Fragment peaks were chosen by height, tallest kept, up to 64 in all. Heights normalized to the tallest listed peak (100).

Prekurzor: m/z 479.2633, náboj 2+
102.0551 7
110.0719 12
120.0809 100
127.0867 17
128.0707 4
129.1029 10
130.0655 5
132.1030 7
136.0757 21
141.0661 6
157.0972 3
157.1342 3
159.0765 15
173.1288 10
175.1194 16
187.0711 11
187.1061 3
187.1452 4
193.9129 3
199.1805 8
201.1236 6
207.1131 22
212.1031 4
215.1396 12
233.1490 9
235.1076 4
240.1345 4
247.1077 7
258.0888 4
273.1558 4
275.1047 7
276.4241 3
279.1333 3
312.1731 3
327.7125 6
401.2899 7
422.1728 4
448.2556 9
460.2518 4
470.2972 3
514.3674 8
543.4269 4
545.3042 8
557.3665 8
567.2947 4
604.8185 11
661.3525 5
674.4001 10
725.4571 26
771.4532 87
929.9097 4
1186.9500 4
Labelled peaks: y_6+ = 771.4532 | y_1+ = 175.1194 | a_2+ = 159.0765 | b_2+ = 187.0711 | y_5+ = 674.4001 | y_4+ = 514.3674 | imm. E = 102.0551 | y_3+ = 401.2899
Candidate sequences:
1) GEPC[+57.0215]LLIR - very high
Modified residues: carbamidomethylation on C4; Formula: C41H72N12O12S; Precursor mass error: +0.7 ppm; Share of listed intensity explained: 28%; Bond coverage: 5 of 7; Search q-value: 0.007; Source protein: Histidine utilization repressor (hutC, Q9HU78); Species: Pseudomonas aeruginosa

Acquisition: organism=Pseudomonas aeruginosa BWHPSA046. Recorded for this sample: strain: PAO1; material: total cell lysate; extract: streptavidin enrichment of desthiobiotin-clicked proteins. Proteolysis: trypsin. For these measurements the instrument was Q Exactive Plus. Where isotope peaks gave a fragment's charge, it was converted to its singly charged m/z.